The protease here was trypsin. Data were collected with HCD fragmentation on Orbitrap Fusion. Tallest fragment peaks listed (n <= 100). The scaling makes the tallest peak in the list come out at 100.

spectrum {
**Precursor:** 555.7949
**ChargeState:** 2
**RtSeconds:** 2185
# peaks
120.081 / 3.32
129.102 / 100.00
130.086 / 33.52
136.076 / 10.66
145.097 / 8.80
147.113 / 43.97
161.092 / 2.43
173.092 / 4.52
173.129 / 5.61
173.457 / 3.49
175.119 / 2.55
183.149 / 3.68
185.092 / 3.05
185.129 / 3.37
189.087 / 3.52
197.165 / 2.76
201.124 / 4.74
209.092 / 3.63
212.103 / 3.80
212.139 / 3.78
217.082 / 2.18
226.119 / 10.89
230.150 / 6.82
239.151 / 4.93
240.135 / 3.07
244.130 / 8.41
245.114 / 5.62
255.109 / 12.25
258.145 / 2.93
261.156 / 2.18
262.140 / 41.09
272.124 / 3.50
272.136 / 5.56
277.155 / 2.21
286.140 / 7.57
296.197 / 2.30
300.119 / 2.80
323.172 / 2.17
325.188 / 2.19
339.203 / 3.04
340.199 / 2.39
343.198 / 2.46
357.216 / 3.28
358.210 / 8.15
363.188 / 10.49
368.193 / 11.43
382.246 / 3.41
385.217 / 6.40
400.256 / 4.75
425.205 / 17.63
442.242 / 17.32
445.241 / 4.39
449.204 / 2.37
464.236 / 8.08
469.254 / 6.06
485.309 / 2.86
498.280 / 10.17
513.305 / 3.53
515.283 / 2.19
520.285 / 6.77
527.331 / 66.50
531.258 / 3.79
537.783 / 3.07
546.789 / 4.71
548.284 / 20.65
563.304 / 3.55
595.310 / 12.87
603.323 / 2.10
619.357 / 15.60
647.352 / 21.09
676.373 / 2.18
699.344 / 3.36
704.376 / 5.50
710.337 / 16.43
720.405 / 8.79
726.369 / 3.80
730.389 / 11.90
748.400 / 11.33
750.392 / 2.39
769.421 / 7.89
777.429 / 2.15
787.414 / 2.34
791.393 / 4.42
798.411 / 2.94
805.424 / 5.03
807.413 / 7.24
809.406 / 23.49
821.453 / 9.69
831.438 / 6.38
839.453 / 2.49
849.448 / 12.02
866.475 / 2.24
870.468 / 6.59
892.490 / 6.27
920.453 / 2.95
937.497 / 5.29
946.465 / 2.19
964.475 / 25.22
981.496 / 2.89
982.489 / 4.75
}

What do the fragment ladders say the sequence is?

Precursor neutral mass is 1109.575 Da (m/z 555.7949, charge state 2+).

With water plus a proton (19.018) as the starting point, the y ladder from the C-terminus reads:
y1 147.113: +128.095 = K
y2 262.140: +115.027 = D
y3 363.188: +101.048 = T
y4 464.236: +101.048 = T
y5 563.304: +99.068 = V
y6 726.369: +163.065 = Y
y7 839.453: +113.084 = L/I
MH+ exceeds the last y ion by 271.13, corresponding to a gap consistent with D + R

b ladder (N-terminus first), start = proton (1.007):
b2 272.136: +271.129 = a gap consistent with D + R
b3 385.217: +113.081 = L/I
b4 548.284: +163.067 = Y
b5 647.352: +99.068 = V
b6 748.400: +101.048 = T
b7 849.448: +101.048 = T
b8 964.475: +115.027 = D
From the last b ion to the whole peptide (MH+, less water): 128.10 = K

Together the steps give [271.129]LYVTTDK, with each open stretch written as its mass. L = Leu or Ile.

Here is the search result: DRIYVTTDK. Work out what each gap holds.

DR weighs 271.128, for the gap of 271.129.
Peptide mass: 1109.572 Da (calculated).

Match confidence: secure
Labelled peaks: [(129.10, "y1-H2O"), (130.09, "y1-NH3"), (136.08, "imm(Y)"), (147.11, "y1"), (244.13, "y2-H2O"), (245.11, "y2-NH3"), (255.11, "b2-NH3"), (262.14, "y2"), (272.14, "b2"), (363.19, "y3"), (368.19, "b3-NH3"), (385.22, "b3"), (464.24, "y4"), (498.28, "y8^2+"), (520.29, "a4"), (531.26, "b4-NH3"), (546.79, "precursor-H2O^2+"), (548.28, "b4"), (563.30, "y5"), (619.36, "a5"), (647.35, "b5"), (720.41, "a6"), (726.37, "y6"), (730.39, "b6-H2O"), (748.40, "b6"), (821.45, "a7"), (831.44, "b7-H2O"), (839.45, "y7"), (849.45, "b7"), (946.47, "b8-H2O"), (964.48, "b8")]
Likely also present: ATKVDGIYDK/2 at m/z 555.30, with b2 173.09, b4 400.26, y3 425.21, b5 515.28, y5 595.31, y6 710.34, y7 809.41, y8 937.50